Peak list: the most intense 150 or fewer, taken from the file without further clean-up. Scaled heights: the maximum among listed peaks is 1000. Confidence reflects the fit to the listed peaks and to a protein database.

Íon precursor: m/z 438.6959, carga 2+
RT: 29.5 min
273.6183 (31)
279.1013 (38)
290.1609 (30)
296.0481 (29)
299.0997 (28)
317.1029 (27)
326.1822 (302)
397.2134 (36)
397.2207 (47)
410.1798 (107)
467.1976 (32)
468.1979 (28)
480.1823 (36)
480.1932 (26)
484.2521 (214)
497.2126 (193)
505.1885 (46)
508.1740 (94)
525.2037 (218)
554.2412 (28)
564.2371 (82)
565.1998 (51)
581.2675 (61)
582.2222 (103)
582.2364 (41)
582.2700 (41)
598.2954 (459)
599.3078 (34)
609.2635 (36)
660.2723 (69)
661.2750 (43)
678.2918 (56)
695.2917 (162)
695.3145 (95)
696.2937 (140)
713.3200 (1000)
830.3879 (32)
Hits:
1. YDNSAHGL	firm
Molecular formula: C37H53N11O14 | Monoisotopic mass: 875.3773 Da | Intensity explained: 58% | Bonds covered: 5 of 7 | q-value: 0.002 | Observed mass: 875.377 Da | Order taken from the database: H6-L8
Fragment annotation:
  279.1013 b2
  326.1822 y3
  397.2207 y4
  410.1798 int. NSAH
  484.2521 y5
  581.2675 y6-NH3
  582.2700 y6-NH3 isotope
  598.2954 y6
  695.3145 y7-H2O
  713.3200 y7

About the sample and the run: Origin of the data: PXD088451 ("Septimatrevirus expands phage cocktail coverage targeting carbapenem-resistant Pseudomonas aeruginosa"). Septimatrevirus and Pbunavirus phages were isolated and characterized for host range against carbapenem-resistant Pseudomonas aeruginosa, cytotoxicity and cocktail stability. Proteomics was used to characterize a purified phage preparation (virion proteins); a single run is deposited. Digest: trypsin. Source instrument: timsTOF HT.